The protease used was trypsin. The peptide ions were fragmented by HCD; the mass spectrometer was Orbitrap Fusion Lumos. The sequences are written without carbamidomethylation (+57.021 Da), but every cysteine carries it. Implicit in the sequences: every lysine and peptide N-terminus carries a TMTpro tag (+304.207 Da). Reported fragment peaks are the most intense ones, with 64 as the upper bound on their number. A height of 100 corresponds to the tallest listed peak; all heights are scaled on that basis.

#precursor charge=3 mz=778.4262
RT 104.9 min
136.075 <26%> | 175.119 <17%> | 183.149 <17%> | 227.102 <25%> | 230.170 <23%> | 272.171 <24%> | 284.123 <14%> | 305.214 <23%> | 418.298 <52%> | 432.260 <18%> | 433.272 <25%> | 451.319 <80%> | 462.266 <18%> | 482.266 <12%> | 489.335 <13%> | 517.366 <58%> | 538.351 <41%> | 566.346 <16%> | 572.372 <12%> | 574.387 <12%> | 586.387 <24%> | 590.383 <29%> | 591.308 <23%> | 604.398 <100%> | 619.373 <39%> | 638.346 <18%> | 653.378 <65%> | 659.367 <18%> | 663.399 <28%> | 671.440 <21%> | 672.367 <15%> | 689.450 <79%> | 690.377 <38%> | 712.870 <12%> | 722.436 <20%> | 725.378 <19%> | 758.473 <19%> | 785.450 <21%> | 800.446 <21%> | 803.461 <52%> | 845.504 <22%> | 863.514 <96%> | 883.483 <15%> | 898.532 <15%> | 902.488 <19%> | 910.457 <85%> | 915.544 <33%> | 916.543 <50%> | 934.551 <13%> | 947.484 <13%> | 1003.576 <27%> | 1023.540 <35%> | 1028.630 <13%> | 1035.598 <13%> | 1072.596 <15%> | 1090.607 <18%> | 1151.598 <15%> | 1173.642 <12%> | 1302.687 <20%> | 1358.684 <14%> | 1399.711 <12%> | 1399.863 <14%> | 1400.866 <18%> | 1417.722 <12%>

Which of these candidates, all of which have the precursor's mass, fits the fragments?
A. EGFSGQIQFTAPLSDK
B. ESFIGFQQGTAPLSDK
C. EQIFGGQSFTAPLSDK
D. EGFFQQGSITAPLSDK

A, that is, EGFSGQIQFTAPLSDK. b and y ions matched to peaks: 13 for A, 8 for B, 9 for C and 9 for D.

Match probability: 99%
Fragment annotation:
305.21  cleaved tag
432.26  y5^2
451.32  y1
566.35  y2
638.35  b3
653.38  y3
725.38  b4
845.50  y5-H2O
863.51  y5
910.46  b6
916.54  y6-H2O
934.55  y6
1023.54  b7
1035.60  y7
1151.60  b8
1399.71  b10